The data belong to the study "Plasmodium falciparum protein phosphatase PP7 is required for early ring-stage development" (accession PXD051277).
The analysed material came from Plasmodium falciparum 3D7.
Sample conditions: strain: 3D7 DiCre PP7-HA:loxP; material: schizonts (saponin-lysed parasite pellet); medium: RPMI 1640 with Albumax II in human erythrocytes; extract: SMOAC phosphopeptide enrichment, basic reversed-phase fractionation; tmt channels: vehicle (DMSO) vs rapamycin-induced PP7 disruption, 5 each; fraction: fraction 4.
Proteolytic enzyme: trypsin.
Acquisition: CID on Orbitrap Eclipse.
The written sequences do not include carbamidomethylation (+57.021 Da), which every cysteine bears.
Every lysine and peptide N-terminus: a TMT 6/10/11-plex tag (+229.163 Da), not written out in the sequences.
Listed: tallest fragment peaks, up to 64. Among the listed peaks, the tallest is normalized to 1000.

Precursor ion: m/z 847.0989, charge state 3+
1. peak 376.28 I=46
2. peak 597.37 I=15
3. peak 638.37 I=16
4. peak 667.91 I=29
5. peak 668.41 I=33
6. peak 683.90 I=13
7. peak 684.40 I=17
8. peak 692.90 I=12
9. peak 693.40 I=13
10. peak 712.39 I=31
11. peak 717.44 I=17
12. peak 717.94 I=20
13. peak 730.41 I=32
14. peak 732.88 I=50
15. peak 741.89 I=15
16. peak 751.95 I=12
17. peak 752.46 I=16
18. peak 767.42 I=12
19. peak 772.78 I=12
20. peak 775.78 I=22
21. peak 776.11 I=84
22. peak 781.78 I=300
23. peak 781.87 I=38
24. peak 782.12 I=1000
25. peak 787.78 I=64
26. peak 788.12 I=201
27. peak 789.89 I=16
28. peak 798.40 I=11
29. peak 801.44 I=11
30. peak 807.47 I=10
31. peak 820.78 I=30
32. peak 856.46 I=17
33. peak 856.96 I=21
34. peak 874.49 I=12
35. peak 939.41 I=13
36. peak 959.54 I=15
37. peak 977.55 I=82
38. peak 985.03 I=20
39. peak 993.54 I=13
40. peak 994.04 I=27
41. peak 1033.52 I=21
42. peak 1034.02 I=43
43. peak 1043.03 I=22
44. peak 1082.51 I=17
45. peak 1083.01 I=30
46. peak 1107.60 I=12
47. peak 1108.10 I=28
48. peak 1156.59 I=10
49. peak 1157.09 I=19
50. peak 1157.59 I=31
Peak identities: y1 = 376.28; y3 = 638.37; y6 = 977.55; y7(2+) = 667.91; y8(2+) = 717.44; b5 = 939.41; b8(2+) = 781.87; b13(2+) = 1082.51; y6-H2O = 959.54; y9-H3PO4(2+) = 751.95; y10-H2O(2+) = 856.46; y13-NH3(2+) = 1083.01; b3-H3PO4 = 597.37; b4-H3PO4 = 712.39; b8-H3PO4(2+) = 732.88; b13-H3PO4(2+) = 1033.52; y7(2+) M+1 = 668.41; y8(2+) M+1 = 717.94; y9-H3PO4(2+) M+1 = 752.46; y10-H2O(2+) M+1 = 856.96; b13-H3PO4(2+) M+1 = 1034.02
Call: QRT[Phospho]DES[Phospho]VKPIEFDK
Confidence: near certain
Other possibilities: -
PTMs: phosphorylation on T3 and phosphorylation on S6 | Monoisotopic mass: 2538.2741 Da | Matched intensity: 22% | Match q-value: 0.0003 | Protein match: E1 ubiquitin-activating enzyme (PF3D7_1225800, Q8I5F9) | Order taken from the database: Q1-E5, P9-E11, F12-D13